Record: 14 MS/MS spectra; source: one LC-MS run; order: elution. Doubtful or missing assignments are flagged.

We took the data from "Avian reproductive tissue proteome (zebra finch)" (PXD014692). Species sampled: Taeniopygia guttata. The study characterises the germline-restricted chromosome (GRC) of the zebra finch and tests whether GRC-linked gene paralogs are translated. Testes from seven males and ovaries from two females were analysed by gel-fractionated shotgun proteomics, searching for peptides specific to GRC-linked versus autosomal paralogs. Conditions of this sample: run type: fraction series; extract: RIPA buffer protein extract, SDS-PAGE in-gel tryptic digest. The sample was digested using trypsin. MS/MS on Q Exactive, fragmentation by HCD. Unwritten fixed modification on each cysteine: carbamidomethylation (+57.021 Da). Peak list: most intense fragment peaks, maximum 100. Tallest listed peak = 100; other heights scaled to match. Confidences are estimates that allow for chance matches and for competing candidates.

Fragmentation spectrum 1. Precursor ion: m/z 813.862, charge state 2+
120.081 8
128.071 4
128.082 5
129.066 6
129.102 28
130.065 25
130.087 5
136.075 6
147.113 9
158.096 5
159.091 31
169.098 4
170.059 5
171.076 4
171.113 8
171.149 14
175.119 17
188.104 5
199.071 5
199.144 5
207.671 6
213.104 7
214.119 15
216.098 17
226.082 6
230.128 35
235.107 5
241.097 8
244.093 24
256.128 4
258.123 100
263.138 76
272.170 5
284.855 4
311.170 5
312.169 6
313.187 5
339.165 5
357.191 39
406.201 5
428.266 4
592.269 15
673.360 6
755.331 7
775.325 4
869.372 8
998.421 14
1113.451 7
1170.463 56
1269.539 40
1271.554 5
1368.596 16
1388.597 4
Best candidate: WAVVGDENYGEGSSR with an M+1 precursor, confident
Ion assignments: 136.075 is imm(Y), 158.096 is y1-17, 159.091 is imm(W), 171.113 is int. AV, 171.149 is int. VV-28, 175.119 is y1, 199.144 is int. VV, 216.098 is int. EN-28, 226.082 is int. EN-18, 230.128 is a2, 244.093 is int. EN, 258.123 is b2, 357.191 is b3, 406.201 is y4, 592.269 is y6, 755.331 is y7, 869.372 is y8, 998.421 is y9, 1113.451 is y10, 1170.463 is y11, 1269.539 is y12, 1368.596 is y13

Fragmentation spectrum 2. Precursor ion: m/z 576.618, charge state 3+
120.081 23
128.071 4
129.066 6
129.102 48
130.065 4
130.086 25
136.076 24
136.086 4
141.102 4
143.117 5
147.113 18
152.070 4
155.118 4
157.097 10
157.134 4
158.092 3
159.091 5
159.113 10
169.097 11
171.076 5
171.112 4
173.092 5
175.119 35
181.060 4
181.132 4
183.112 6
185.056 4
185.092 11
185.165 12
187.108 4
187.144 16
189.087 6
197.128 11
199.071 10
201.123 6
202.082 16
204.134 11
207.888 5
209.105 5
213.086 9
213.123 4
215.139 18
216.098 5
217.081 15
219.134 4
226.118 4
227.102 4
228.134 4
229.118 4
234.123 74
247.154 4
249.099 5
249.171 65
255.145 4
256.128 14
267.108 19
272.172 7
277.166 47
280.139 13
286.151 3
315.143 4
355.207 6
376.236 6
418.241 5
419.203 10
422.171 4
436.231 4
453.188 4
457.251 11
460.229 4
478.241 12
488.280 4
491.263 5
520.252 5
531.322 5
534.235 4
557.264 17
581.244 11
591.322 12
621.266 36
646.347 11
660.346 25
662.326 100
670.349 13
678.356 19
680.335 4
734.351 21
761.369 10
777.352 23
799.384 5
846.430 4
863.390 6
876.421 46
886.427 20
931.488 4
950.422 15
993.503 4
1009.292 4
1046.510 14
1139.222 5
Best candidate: HAAPTLSVSELSDM[+15.9949]PR with an M+1 precursor, confident
Ion assignments: 158.092 is y1-17, 175.119 is y1, 209.105 is b2, 255.145 is y2-17, 272.172 is y2, 280.139 is b3, 355.207 is y3-64, 419.203 is y3, 460.229 is b5-18, 478.241 is b5, 534.235 is y4, 557.264 is y5-64, 591.322 is b6, 621.266 is y5, 660.346 is b7-18, 670.349 is y6-64, 678.356 is b7, 734.351 is y6, 863.390 is y7, 886.427 is y8-64, 950.422 is y8, 993.503 is b10

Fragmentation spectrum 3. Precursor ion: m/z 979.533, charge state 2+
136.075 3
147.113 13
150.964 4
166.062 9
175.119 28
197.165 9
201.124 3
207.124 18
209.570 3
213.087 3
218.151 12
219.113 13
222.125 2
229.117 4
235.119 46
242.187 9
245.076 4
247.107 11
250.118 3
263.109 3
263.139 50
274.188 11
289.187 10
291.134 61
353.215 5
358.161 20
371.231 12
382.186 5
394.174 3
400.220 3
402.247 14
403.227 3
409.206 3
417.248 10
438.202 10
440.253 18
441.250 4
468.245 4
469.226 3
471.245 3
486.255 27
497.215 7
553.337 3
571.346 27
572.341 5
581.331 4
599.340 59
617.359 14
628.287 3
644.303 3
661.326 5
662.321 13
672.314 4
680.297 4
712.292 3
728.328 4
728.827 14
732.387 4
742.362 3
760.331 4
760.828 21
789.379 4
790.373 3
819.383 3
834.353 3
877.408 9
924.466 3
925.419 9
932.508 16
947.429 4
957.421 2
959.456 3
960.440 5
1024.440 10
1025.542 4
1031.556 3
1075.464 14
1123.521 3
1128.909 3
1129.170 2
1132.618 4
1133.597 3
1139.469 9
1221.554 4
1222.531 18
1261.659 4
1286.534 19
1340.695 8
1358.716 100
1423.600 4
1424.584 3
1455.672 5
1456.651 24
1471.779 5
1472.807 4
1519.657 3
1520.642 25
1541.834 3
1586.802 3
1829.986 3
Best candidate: KLEDIPETVSLDTVQAAK with an M+1 precursor, confident
Ion assignments: 147.113 is y1, 201.124 is y2-17, 218.151 is y2, 242.187 is b2, 289.187 is y3, 353.215 is b3-18, 358.161 is int. LED, 371.231 is b3, 400.220 is y4-17, 417.248 is y4, 468.245 is b4-18, 469.226 is b4-17, 471.245 is int. LEDI, 486.255 is b4, 571.346 is a5, 581.331 is b5-18, 599.340 is b5, 617.359 is y6, 732.387 is y7, 932.508 is y9, 1025.542 is b9, 1031.556 is y10, 1132.618 is y11, 1261.659 is y12, 1340.695 is b12, 1358.716 is y13, 1471.779 is y14, 1586.802 is y15

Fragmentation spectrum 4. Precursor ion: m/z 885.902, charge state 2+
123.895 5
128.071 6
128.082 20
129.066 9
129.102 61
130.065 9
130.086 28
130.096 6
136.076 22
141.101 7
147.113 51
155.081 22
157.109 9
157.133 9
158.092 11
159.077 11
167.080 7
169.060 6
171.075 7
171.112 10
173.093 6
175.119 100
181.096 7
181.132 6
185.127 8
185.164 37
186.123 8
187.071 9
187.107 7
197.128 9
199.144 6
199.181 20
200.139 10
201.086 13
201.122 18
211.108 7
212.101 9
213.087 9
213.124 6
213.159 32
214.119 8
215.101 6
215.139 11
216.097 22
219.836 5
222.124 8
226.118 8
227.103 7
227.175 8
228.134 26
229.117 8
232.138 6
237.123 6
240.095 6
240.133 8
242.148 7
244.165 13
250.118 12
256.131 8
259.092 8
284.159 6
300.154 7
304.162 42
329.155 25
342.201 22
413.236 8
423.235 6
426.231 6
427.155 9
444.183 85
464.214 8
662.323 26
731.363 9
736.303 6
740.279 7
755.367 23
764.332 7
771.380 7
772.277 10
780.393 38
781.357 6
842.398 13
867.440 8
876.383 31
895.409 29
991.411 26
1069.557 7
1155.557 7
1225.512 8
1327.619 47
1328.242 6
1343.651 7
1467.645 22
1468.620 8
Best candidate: RGDDGIFDDSFIEER, confident
Ion assignments: 157.109 is y1-18, 158.092 is y1-17, 175.119 is y1, 304.162 is y2, 329.155 is b3, 427.155 is b4-17, 444.183 is b4, 780.393 is y6, 876.383 is b8, 895.409 is y7, 991.411 is b9, 1225.512 is b11, 1327.619 is y11, 1467.645 is b13

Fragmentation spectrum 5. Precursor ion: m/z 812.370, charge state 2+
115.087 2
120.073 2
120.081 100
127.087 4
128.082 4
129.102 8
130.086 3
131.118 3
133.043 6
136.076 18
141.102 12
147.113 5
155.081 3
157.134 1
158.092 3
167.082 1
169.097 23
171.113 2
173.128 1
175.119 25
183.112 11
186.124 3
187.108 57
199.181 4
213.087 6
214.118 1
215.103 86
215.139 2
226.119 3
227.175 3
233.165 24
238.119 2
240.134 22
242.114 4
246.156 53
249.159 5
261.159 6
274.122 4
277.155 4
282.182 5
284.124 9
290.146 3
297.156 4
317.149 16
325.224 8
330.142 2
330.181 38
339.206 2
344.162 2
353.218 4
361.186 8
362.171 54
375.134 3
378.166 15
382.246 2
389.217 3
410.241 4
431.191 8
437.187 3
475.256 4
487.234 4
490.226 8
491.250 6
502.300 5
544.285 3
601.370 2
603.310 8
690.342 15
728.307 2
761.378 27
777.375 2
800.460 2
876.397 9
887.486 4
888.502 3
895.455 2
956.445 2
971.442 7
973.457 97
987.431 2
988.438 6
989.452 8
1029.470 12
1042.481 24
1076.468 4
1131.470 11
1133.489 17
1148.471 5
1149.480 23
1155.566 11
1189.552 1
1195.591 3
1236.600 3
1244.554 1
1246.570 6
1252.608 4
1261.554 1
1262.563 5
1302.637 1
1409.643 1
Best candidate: DVFICP[+15.9949]DASLEDAR, tentative
Ion assignments: 120.081 is imm(F), 133.043 is imm(C(cam)), 158.092 is y1-17, 175.119 is y1, 187.108 is a2, 215.103 is b2, 233.165 is int. FI-28, 246.156 is y2, 261.159 is int. FI, 274.122 is int. IC, 344.162 is b3-18, 361.186 is y3, 362.171 is b3, 475.256 is b4, 490.226 is y4, 603.310 is y5, 690.342 is y6, 761.378 is y7, 971.442 is y9-18, 989.452 is y9, 1131.470 is y10-18, 1149.480 is y10, 1244.554 is y11-18, 1262.563 is y11, 1409.643 is y12

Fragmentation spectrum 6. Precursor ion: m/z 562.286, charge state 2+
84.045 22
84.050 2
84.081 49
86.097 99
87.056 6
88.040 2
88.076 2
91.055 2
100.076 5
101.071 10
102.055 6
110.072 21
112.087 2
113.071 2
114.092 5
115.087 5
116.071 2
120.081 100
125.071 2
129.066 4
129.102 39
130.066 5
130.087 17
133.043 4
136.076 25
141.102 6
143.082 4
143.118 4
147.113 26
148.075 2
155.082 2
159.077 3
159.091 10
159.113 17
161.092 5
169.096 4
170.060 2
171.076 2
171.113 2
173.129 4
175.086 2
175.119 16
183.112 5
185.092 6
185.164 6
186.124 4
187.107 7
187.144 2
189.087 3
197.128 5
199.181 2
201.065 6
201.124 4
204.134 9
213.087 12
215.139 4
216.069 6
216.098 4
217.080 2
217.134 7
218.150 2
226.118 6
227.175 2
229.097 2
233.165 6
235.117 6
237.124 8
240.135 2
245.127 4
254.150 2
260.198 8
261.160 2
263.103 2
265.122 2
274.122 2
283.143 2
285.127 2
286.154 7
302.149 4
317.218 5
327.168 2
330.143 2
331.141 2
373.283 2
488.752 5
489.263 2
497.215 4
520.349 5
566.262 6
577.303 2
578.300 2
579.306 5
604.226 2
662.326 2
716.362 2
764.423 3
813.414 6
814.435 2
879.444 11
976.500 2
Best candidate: FPDEN[+0.9840]FILK, fairly confident
Ion assignments: 84.045 is imm(E-18), 84.081 is imm(K-17), 86.097 is imm(L/I), 88.040 is imm(D), 102.055 is imm(E), 120.081 is imm(F), 129.102 is y1-18, 130.087 is y1-17, 147.113 is y1, 217.134 is a2, 245.127 is b2, 260.198 is y2, 373.283 is y3, 488.752 is y8^2+, 520.349 is y4, 604.226 is b5, 764.423 is y6, 879.444 is y7, 976.500 is y8

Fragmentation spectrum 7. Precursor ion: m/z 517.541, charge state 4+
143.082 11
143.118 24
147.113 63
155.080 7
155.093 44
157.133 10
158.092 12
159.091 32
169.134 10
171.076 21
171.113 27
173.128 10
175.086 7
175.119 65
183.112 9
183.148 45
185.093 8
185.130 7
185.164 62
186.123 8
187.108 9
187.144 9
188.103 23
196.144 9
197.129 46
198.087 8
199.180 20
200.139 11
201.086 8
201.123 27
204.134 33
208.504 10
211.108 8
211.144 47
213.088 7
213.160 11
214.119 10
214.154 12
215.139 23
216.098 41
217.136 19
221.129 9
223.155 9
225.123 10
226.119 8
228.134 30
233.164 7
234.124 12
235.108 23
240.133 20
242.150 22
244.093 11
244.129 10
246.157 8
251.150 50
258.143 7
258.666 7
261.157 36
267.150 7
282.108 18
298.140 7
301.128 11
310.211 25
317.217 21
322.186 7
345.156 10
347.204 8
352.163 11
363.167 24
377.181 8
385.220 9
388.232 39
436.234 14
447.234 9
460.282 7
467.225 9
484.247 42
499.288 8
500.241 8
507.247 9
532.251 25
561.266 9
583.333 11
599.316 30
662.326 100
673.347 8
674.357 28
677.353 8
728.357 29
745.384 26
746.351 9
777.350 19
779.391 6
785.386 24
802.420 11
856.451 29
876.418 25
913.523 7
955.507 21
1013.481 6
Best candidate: RLDVDEKPLVVQLNWNK with an M+1 precursor, confident
Ion assignments: 147.113 is y1, 159.091 is imm(W), 244.129 is y2-17, 261.157 is y2, 385.220 is b3, 447.234 is y3, 583.333 is b10^2+, 599.316 is b5, 674.357 is y5, 728.357 is b6, 785.386 is y6-17, 802.420 is y6, 856.451 is b7, 955.507 is y16^2+

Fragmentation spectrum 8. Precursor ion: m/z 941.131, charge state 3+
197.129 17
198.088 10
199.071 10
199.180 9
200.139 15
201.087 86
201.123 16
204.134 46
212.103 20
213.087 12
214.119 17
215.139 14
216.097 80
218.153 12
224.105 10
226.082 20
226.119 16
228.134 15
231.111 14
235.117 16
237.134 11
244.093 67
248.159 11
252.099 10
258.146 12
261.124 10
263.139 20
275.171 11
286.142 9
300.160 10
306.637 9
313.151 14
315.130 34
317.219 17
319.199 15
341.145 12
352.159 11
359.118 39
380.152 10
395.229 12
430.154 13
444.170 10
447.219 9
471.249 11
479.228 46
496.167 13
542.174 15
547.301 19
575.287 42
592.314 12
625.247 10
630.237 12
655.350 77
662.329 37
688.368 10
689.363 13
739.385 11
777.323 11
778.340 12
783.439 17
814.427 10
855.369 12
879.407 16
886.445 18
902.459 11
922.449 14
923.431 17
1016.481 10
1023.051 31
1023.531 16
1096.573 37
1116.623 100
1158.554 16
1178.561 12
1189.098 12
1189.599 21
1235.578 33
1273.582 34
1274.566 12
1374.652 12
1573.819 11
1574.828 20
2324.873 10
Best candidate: AENEDAFLEEVAEEKPHVKPYFTK with an M+1 precursor, fairly confident
Ion assignments: 201.087 is b2, 248.159 is y2, 315.130 is b3, 359.118 is int. NED, 395.229 is y3, 430.154 is int. NEDA, 444.170 is b4, 542.174 is b5-17, 630.237 is b6, 655.350 is y5, 783.439 is y6, 1116.623 is y9, 1189.098 is y20^2+, 1189.599 is y20^2+ isotope, 1573.819 is y13, 1574.828 is y13 isotope

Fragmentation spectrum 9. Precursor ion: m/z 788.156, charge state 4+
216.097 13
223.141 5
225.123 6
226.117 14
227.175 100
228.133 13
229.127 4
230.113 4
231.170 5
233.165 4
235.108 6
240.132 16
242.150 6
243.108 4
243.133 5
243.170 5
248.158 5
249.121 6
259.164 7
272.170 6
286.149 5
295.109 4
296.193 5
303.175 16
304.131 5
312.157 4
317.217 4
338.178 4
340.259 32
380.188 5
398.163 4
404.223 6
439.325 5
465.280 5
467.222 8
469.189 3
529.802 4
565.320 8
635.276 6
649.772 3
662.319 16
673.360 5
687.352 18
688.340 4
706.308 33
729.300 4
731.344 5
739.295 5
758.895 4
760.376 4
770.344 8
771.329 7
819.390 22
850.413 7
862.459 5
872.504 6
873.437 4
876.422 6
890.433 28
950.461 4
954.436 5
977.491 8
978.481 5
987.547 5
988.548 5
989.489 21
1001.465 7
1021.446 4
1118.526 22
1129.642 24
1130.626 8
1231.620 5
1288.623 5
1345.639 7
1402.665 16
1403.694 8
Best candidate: IEHSPKPVVAAISGSCLGGGLEVAIACHYR with an M+1 precursor, confident
Ion assignments: 225.123 is b2-18, 228.133 is int. LGG, 242.150 is int. VAA, 243.133 is b2, 296.193 is int. PVV, 338.178 is y2, 380.188 is b3, 467.222 is b4, 529.802 is b10^2+, 565.320 is b11^2+, 635.276 is y4, 706.308 is y5, 819.390 is y6, 862.459 is y25^3+, 890.433 is y7, 987.547 is b9, 988.548 is b9 isotope, 989.489 is y8, 1001.465 is y19-18^2+, 1118.526 is y9, 1129.642 is b11, 1231.620 is y10, 1288.623 is y11, 1402.665 is y13

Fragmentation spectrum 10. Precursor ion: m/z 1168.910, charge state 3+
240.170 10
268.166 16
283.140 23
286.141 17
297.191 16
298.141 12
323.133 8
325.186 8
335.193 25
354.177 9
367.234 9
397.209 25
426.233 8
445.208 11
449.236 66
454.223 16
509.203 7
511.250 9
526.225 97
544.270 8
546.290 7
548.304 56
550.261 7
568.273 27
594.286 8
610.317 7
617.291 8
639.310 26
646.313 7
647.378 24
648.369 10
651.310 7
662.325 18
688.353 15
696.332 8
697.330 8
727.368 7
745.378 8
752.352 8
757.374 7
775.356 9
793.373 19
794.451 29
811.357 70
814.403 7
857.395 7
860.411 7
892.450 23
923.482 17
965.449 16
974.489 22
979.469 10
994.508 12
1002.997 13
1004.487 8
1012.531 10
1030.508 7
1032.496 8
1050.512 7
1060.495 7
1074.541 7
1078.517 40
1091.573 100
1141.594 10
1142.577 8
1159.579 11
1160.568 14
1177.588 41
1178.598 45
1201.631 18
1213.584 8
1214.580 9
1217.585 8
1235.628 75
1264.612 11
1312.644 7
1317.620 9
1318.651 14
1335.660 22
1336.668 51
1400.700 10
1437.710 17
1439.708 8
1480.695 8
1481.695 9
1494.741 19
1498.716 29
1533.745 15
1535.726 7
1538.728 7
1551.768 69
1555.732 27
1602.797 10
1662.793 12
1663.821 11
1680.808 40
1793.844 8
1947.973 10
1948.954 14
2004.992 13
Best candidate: VGEPGQAGDPGLVSAYGPGLEGGTTGSPAEFVVNTSK with an M+2 precursor, confident
Ion assignments: 268.166 is int. PGL, 283.140 is int. PGQ, 286.141 is b3, 298.141 is int. PAE, 325.186 is int. GPGL, 335.193 is y3, 354.177 is int. PGQA, 367.234 is int. PGLV, 397.209 is int. PGLE, 445.208 is int. PAEF, 449.236 is y4, 511.250 is int. PGLEGG, 526.225 is int. PGQAGD, 546.290 is y10^2+, 548.304 is y5, 550.261 is b6-18, 568.273 is b6, 639.310 is b7, 647.378 is y6, 696.332 is b8, 697.330 is b8 isotope, 794.451 is y7, 811.357 is b9, 923.482 is y8, 974.489 is y20^2+, 1002.997 is y21^2+, 1060.495 is b12-18, 1074.541 is y10-17, 1078.517 is b12, 1091.573 is y10, 1159.579 is b13-18, 1160.568 is b13-17, 1177.588 is b13, 1178.598 is y11, 1235.628 is y12, 1264.612 is b14, 1335.660 is b15, 1336.668 is y13, 1437.710 is y14, 1480.695 is b16-18, 1481.695 is b16-17, 1494.741 is y15, 1498.716 is b16, 1533.745 is y16-18, 1538.728 is b17-17, 1551.768 is y16, 1555.732 is b17, 1662.793 is y17-18, 1680.808 is y17, 1947.973 is y20, 2004.992 is y21

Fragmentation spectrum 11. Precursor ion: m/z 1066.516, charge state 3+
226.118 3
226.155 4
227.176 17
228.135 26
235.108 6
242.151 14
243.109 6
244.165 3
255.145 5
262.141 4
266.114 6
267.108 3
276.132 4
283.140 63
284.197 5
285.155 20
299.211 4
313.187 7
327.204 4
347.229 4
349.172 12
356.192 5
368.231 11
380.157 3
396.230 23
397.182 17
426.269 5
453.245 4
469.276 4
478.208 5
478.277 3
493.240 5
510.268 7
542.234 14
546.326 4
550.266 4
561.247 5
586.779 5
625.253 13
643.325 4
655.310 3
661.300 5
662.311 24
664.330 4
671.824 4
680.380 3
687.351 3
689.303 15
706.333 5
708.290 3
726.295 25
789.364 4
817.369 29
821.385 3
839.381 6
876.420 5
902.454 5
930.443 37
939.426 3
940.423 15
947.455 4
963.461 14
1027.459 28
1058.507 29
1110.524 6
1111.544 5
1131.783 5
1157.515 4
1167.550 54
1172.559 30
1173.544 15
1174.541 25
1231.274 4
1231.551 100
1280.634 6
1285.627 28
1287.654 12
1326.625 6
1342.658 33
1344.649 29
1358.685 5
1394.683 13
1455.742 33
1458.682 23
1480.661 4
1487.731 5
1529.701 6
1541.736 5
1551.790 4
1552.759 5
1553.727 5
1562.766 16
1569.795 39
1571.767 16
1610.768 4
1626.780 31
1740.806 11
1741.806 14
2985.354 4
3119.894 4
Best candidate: FQEHFQLQNLGINPANIGFSTLTM[+15.9949]ESDK with an M+2 precursor, fairly confident
Ion assignments: 228.135 is int. NL, 235.108 is int. FS, 242.151 is int. QL, 243.109 is int. QN, 262.141 is y2, 267.108 is int. EH, 276.132 is b2, 283.140 is int. NPA, 284.197 is int. LGI, 285.155 is int. NLG, 349.172 is y3, 356.192 is int. LQN, 397.182 is int. NPAN, 453.245 is int. PANIG, 469.276 is int. LQNL, 478.208 is y4, 542.234 is b4, 586.779 is b9^2+, 625.253 is y5, 643.325 is b10^2+, 671.824 is b11^2+, 689.303 is b5, 708.290 is y6-18, 726.295 is y6, 789.364 is a6, 817.369 is b6, 821.385 is y7-18, 839.381 is y7, 902.454 is a7, 930.443 is b7, 940.423 is y8, 947.455 is y18-17^2+, 963.461 is y9-64, 1027.459 is y9, 1058.507 is b8, 1157.515 is y10-17, 1167.550 is y11-64, 1172.559 is b9, 1174.541 is y10, 1231.551 is y11, 1280.634 is y12-64, 1285.627 is b10, 1326.625 is y12-18, 1342.658 is b11, 1344.649 is y12, 1394.683 is y13-64, 1455.742 is b12, 1458.682 is y13, 1529.701 is y14, 1551.790 is b13-18, 1552.759 is b13-17, 1562.766 is y15-64, 1569.795 is b13, 1626.780 is y15, 1740.806 is y16, 1741.806 is y16 isotope

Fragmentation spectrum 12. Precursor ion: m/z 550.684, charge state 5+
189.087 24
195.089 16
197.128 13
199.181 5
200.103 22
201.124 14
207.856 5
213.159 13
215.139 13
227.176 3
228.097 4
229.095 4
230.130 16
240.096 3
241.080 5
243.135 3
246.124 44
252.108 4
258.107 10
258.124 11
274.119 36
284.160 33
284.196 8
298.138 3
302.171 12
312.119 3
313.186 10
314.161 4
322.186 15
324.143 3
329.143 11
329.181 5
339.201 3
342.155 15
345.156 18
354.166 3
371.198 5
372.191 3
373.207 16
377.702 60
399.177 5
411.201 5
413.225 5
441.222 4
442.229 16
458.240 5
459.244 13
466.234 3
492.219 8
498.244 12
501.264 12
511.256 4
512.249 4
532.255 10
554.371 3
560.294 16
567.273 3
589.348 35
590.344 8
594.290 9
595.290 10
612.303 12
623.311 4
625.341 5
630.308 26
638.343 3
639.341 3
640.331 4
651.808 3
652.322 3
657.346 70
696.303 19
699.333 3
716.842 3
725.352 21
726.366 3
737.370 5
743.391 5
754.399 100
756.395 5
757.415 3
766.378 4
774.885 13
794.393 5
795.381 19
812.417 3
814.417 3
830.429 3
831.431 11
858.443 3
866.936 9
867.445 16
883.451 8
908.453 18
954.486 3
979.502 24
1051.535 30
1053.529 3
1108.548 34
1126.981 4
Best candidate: STLAQELSWALVFGHGPAEPPTHFR with an M+1 precursor, confident
Ion assignments: 189.087 is b2, 195.089 is int. GH, 197.128 is int. TL-18, 200.103 is int. AQ, 201.124 is int. LS, 213.159 is int. LV, 215.139 is int. TL, 230.130 is y3^2+, 240.096 is int. QE-18, 243.135 is int. EL, 246.124 is int. SW-28, 252.108 is int. GHG, 258.107 is int. QE, 258.124 is int. WA, 274.119 is int. SW, 284.160 is b3-18, 284.196 is int. ALV, 298.138 is int. PAE, 302.171 is b3, 313.186 is int. LAQ, 322.186 is y2, 329.143 is int. AQE, 329.181 is y5^2+, 342.155 is int. FGH, 345.156 is int. SWA, 373.207 is b4, 377.702 is y6^2+, 399.177 is int. FGHG, 441.222 is int. VFGH, 442.229 is y7^2+, 458.240 is int. LSWA, 459.244 is y3, 501.264 is b5, 560.294 is y4, 612.303 is b6-18, 623.311 is y11^2+, 630.308 is b6, 639.341 is y5-18, 640.331 is y17^3+, 651.808 is y12^2+, 657.346 is y5, 716.842 is y13-17^2+, 725.352 is y13^2+, 726.366 is b7-17, 737.370 is y6-17, 743.391 is b7, 754.399 is y6, 766.378 is y14-17^2+, 774.885 is y14^2+, 812.417 is b8-18, 830.429 is b8, 831.431 is y15^2+, 858.443 is y16-17^2+, 866.936 is y16^2+, 867.445 is y16^2+ isotope, 883.451 is y7, 954.486 is y8, 1051.535 is y9, 1108.548 is y10

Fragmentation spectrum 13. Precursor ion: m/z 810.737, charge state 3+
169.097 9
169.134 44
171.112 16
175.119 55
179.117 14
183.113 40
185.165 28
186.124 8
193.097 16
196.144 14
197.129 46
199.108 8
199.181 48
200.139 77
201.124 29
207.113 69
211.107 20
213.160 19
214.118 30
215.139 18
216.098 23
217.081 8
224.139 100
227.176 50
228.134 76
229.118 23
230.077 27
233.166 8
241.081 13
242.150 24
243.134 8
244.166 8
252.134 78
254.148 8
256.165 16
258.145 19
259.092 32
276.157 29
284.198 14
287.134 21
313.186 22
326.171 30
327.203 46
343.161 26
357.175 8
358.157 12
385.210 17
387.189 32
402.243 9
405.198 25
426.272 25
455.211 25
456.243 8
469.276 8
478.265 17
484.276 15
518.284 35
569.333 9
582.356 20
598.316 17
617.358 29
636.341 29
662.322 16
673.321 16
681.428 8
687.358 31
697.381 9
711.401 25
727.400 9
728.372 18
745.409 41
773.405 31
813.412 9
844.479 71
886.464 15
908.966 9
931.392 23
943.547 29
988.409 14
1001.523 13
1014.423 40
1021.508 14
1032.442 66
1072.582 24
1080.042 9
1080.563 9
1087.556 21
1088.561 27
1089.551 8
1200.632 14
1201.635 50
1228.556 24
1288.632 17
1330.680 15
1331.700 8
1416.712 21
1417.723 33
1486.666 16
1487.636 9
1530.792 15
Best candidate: VWSHYEETPVEEVVQVLEEK with an M+1 precursor, confident
Ion assignments: 258.145 is y2-18, 276.157 is y2, 326.171 is int. PVE, 327.203 is int. VVQ, 387.189 is y3-18, 405.198 is y3, 426.272 is int. VVQV, 455.211 is int. PVEE, 456.243 is int. EVVQ, 518.284 is y4, 617.358 is y5, 673.321 is b5, 727.400 is y6-18, 728.372 is y6-17, 745.409 is y6, 844.479 is y7, 931.392 is b7, 943.547 is y8, 1014.423 is b8-18, 1032.442 is b8, 1072.582 is y9, 1201.635 is y10, 1228.556 is b10, 1486.666 is b12

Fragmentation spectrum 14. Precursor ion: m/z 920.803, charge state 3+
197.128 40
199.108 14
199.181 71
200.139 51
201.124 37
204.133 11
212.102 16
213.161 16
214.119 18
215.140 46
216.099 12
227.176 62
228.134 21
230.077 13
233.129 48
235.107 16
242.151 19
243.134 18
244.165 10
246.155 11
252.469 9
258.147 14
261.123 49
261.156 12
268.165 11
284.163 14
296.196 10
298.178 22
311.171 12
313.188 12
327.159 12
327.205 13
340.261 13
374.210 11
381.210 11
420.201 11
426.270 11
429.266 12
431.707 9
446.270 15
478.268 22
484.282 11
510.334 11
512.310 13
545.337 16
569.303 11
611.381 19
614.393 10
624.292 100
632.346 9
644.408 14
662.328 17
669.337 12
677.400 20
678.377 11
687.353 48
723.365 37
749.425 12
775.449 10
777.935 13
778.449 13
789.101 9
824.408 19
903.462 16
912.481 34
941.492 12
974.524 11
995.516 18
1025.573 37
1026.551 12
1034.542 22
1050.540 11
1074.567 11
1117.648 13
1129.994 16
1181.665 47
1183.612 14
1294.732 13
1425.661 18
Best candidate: TTLLTVLASGQFTEDM[+15.9949]IPTVGFNMR with an M+2 precursor, fairly confident
Ion assignments: 298.178 is b3-18, 420.201 is y3, 429.266 is b4, 512.310 is b5-18, 611.381 is b6-18, 624.292 is y5, 723.365 is y6, 824.408 is y7, 1034.542 is y9, 1425.661 is y12